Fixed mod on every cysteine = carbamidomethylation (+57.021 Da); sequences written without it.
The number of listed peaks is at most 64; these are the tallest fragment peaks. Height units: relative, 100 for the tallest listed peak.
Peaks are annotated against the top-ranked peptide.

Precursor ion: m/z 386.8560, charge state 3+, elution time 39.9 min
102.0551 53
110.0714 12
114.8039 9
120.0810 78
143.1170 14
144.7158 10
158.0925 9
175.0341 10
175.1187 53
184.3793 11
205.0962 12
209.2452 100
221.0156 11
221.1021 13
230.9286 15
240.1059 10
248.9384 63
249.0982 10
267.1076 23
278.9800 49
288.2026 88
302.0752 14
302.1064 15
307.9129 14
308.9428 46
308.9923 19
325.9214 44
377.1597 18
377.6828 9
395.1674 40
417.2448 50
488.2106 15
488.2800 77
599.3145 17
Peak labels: y1 +R at 175.1187, y2 +I at 288.2026, y3 +E at 417.2448, y4 +A at 488.2800, b2 +EH at 267.1076, b3 +Q at 395.1674, y1-NH3 at 158.0925, y5-H2O at 599.3145, b2-H2O at 249.0982, b3-H2O at 377.1597, a1 at 102.0551, H immonium at 110.0714, F immonium at 120.0810
Top hit: EHQFEAEIR [99%]
Formula: C50H75N15O17 | Precursor mass error: -0.3 ppm | Bonds covered: 6 of 8

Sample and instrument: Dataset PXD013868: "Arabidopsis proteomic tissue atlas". The specimen is from Arabidopsis thaliana. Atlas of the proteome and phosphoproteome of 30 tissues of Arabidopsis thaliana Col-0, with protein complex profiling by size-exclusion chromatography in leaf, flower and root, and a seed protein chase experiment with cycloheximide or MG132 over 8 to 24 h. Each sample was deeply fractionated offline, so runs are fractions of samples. Sample conditions: strain: Columbia-0; genotype: wild type. Proteins were cut into peptides with trypsin. Instrument: Q Exactive HF (fragmentation by HCD).